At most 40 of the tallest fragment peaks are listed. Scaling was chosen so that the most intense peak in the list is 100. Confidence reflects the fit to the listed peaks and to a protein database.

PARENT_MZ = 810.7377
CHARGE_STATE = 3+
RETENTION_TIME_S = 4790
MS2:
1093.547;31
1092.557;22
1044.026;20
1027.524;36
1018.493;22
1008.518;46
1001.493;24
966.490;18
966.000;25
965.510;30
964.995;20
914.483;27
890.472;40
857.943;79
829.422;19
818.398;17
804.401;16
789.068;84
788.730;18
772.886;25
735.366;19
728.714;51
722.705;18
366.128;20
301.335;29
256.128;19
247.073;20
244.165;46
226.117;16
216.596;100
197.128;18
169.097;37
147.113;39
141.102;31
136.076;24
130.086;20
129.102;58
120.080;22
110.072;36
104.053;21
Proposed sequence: MDPASTLGLSTESIHGYSLSHVK
Confidence: 99%
Also possible: none found
PTMs: none
Monoisotopic mass: 2429.1897 Da
Error: +0.7 ppm
Intensity explained: 49%
Order taken from the database: M1-D2, S10-I14, G16-V22
Interpreted peaks: immonium M 104.053; immonium H 110.072; y1-H2O 129.102; y1-NH3 130.086; immonium Y 136.076; y1 147.113; b2 247.073; internal-PAS 256.128; y21^3 728.714; y14^2 772.886; y15^2 829.422; y16^2 857.943; y8 890.472; y17^2 914.483; y18^2 964.995; y19^2 1008.518; y9 1027.524; y20^2 1044.026; y21^2 1092.557

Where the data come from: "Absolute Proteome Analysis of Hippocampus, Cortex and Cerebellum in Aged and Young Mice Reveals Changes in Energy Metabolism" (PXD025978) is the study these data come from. Species: Mus musculus. Sample details: strain: C57BL/10J; extract: SDS lysate, MED FASP LysC and trypsin digest. The protease here was trypsin. The measurements used Q Exactive HF as the mass spectrometer and HCD for fragmentation.